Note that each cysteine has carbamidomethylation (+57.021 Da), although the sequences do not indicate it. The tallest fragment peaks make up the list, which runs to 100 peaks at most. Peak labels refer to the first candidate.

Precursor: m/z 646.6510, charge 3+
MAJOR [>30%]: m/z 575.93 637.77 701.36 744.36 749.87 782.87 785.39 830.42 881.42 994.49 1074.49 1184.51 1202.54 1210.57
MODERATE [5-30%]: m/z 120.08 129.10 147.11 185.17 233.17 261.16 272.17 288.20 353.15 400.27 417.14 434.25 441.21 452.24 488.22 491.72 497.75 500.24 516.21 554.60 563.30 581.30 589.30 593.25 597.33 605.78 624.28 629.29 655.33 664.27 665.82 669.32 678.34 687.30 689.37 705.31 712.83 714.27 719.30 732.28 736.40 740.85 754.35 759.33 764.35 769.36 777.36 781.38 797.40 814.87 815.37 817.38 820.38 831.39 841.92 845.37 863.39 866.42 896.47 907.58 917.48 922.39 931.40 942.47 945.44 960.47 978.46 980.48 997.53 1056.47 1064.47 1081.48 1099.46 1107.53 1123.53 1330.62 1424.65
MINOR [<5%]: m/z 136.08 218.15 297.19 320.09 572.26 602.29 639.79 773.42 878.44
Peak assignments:
m/z 147.11: y1 +K
m/z 218.15: y2 +A
m/z 452.24: y4 +YA
m/z 581.30: y5 +E
m/z 744.36: y6 +Y
m/z 881.42: y7 +H
m/z 441.21: y7++
m/z 994.49: y8 +L
m/z 497.75: y8++
m/z 1123.53: y9 +E
m/z 1210.57: y10 +S
m/z 605.78: y10++
m/z 655.33: y11++ +V
m/z 1424.65: y12 +D
m/z 712.83: y12++
m/z 814.87: y14++ +GM(+15.99)
m/z 863.39: y15++ +P
m/z 575.93: y15+++
m/z 629.29: b6
m/z 129.10: y1-H2O
m/z 777.36: y13-H2O++
m/z 782.87: y14-CH4SO++
m/z 831.39: y15-CH4SO++
m/z 797.40: b8-H2O
m/z 185.17: a2
m/z 320.09: int(GM(+15.99)D)
m/z 417.14: int(PGM(+15.99)D)
m/z 516.21: int(PGM(+15.99)DV)
m/z 136.08: imm. Y
m/z 815.37: y14++ iso1
Top hit: VIPGM(+15.99)DVSELHYEYAAK, confident, 99%
Modified residues: oxidation on M5
Share of listed intensity explained: 36%
Backbone bonds with an ion: 13 of 16
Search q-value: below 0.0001
Source protein: Proteasome subunit beta (BN1205_070920, B9PQJ5)
Location: 285-301
Organism: Toxoplasma gondii
Measured neutral mass: 1936.931 Da
Residues whose order the peaks leave open: V1-I2, G4-M5, Y14-A15

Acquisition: The study's record names Homo sapiens and Toxoplasma gondii RH. The sample: strain: RH AP2XII-1 mAID / AP2XI-2 mAID; material: infected human foreskin fibroblast cells; genotype: AP2XII-1 and AP2XI-2 conditional double knockdown (auxin-inducible degron); treatment: indole-3-acetic acid (AP2 depletion); time: 48 h; medium: DMEM with 10% fetal bovine serum. Protease for the digest: trypsin. MS/MS acquired on Q Exactive HF.